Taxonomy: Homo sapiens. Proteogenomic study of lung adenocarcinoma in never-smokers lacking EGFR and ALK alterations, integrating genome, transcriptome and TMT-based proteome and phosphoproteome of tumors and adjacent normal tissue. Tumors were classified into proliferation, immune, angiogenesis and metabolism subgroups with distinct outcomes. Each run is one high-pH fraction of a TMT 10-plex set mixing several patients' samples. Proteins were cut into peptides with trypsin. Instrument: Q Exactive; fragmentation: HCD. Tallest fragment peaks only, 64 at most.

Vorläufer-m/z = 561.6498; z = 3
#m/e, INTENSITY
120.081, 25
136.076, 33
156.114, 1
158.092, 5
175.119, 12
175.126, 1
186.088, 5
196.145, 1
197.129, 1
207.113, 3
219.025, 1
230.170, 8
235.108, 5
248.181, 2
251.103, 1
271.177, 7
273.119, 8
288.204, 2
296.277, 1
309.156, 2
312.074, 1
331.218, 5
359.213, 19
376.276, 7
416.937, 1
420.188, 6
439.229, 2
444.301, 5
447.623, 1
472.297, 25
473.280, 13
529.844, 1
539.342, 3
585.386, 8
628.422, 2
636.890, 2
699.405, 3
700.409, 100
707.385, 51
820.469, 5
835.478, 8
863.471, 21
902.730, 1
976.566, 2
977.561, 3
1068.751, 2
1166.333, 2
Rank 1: [+229.1629]-EILDYIFSGQIR
Confidence in the match: 0.99
Mods: a TMT 6/10/11-plex tag on the N-terminus
Chemical formula: C75[13C]4H124N17[15N]O22
Mass error: +2.0 ppm
Explained intensity: 91%
Cleavages seen: 9 of 11
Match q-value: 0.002
From protein: Gigaxonin (GAN, Q9H2C0)
Protein positions: 85-96
Protein's organism: Homo sapiens
Order not fixed by the main ion series: F7-S8, G9-Q10
Fragment matches:
y1: 175.12
y2: 288.20
y4: 473.28
y6: 707.39
y7: 820.47
b1: 359.21
b2: 472.30
b3: 585.39
b4: 700.41
b5: 863.47
b6: 976.57
y1-NH3: 158.09
y2-NH3: 271.18
a1: 331.22
a2: 444.30
a5: 835.48
internal-GQ: 186.09
internal-FS-CO: 207.11
internal-FS: 235.11
internal-SGQ: 273.12
internal-FSGQ: 420.19
F immonium: 120.08
Y immonium: 136.08
whole tag: 230.17
b6 iso1: 977.56